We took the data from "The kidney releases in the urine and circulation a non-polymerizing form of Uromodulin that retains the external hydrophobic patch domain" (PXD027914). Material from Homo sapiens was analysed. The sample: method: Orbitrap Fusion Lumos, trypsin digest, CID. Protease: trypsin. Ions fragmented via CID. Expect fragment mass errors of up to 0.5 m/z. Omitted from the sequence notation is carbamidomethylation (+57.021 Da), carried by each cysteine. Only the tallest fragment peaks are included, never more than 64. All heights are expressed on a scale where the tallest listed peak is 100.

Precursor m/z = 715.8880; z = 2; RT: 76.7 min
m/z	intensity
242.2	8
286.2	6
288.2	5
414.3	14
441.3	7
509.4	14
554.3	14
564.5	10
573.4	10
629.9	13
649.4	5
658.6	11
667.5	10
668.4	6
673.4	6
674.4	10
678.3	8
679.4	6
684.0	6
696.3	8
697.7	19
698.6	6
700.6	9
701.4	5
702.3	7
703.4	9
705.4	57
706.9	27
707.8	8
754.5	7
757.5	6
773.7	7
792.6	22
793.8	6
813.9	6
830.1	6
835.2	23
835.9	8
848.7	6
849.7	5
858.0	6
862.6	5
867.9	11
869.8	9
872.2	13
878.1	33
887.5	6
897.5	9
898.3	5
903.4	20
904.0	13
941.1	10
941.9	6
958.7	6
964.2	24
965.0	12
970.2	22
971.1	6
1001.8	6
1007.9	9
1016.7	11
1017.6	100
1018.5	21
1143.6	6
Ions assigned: y2 +IR (288.2); y6 (674.4); y7 +V (773.7); y9 +PM(+15.99) (1017.6); y9 2+ (509.4); y10 2+ +Q (573.4); y11 2+ +L (629.9); b3 +TAL (286.2); b4 +Q (414.3); b7 +PM(+15.99)V (757.5); b11 (1143.6); b9-H2O (897.5); a9 (887.5); parent-H2O 2+ (706.9); y9 iso1 (1018.5)
Call: TALQPM(+15.99)VSALN(+0.98)IR, probability 0.90; or TALQP(+15.99)MVSALN(+0.98)IR, probability 0.05
The fragments leave the site open.
Mods: oxidation on M6 and deamidation on N11
Error: +1.1 ppm
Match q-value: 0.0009
Protein: Uromodulin (UMOD, P07911)
Location: 437-449
Taxon: Homo sapiens
Precursor neutral mass: 1429.761 Da